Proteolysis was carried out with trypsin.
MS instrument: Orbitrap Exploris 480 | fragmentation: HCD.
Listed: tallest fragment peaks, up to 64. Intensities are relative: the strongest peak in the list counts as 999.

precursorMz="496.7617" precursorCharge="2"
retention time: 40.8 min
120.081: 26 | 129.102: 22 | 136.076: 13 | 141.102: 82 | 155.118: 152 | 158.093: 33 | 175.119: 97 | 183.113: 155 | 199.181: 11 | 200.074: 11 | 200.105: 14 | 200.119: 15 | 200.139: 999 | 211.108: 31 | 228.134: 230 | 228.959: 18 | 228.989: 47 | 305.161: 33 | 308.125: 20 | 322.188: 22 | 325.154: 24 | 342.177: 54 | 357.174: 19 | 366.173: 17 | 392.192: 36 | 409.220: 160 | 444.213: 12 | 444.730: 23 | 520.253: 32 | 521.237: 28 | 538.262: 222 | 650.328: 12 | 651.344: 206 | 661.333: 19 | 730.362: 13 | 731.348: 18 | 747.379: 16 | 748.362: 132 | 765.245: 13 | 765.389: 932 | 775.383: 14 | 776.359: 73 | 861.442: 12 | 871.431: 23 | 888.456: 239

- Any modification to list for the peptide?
  No, there is none to report.

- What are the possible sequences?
  NINIESFR (prob. 99%)

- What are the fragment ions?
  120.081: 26 imm F | 129.102: 22 unassigned | 136.076: 13 unassigned | 141.102: 82 unassigned | 155.118: 152 unassigned | 158.093: 33 y1-NH3 | 175.119: 97 y1 | 183.113: 155 unassigned | 199.181: 11 unassigned | 200.074: 11 unassigned | 200.105: 14 unassigned | 200.119: 15 unassigned | 200.139: 999 a2 | 211.108: 31 b2-NH3 | 228.134: 230 b2 | 228.959: 18 unassigned | 228.989: 47 unassigned | 305.161: 33 y2-NH3 | 308.125: 20 unassigned | 322.188: 22 y2 | 325.154: 24 b3-NH3 | 342.177: 54 b3 | 357.174: 19 unassigned | 366.173: 17 unassigned | 392.192: 36 y3-NH3 | 409.220: 160 y3 | 444.213: 12 unassigned | 444.730: 23 unassigned | 520.253: 32 y4-H2O | 521.237: 28 y4-NH3 | 538.262: 222 y4 | 650.328: 12 unassigned | 651.344: 206 y5 | 661.333: 19 unassigned | 730.362: 13 unassigned | 731.348: 18 unassigned | 747.379: 16 y6-H2O | 748.362: 132 y6-NH3 | 765.245: 13 unassigned | 765.389: 932 y6 | 775.383: 14 unassigned | 776.359: 73 unassigned | 861.442: 12 y7-NH3 | 871.431: 23 unassigned | 888.456: 239 unassigned

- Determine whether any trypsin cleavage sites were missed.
  None present.

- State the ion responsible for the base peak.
  That's a2 at m/z 200.139, in other words the first 2 residues (NI), charge 1+, minus CO.